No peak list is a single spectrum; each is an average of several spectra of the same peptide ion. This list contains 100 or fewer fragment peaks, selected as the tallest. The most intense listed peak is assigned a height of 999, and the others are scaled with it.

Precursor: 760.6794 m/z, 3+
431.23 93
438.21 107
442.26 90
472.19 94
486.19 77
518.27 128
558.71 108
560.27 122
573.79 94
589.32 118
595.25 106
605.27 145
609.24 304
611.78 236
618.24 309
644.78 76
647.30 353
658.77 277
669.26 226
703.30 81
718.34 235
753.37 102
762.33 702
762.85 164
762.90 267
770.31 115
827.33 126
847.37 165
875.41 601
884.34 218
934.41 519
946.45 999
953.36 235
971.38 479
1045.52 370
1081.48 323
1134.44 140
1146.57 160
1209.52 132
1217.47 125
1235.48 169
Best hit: HLC(cam)EETGGSYTVALDESHFK [0.99]
Modifications: carbamidomethylation on C3
Elemental formula: C98H146N26O35S
Monoisotopic mass: 2279.0165 Da
Intensity explained: 72%
Backbone bonds with an ion: 13 of 19
Fragment annotation: y3 431.23 | y7 2+ 438.21 | b9 2+ 486.19 | y4 518.27 | b10-H2O 2+ 558.71 | y10 2+ 573.79 | b11-H2O 2+ 609.24 | b11 2+ 618.24 | y5 647.30 | b12-H2O 2+ 658.77 | b5 669.26 | b13 2+ 703.30 | y13-H2O 2+ 718.34 | y6 762.33 | b6 770.31 | b7 827.33 | y7 875.41 | b8 884.34 | y8 946.45 | b9-H2O 953.36 | b9 971.38 | y9 1045.52 | b10 1134.44 | y10 1146.57 | b11-H2O 1217.47 | b11 1235.48

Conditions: Derived from Zea mays. Fragmentation technique: CID.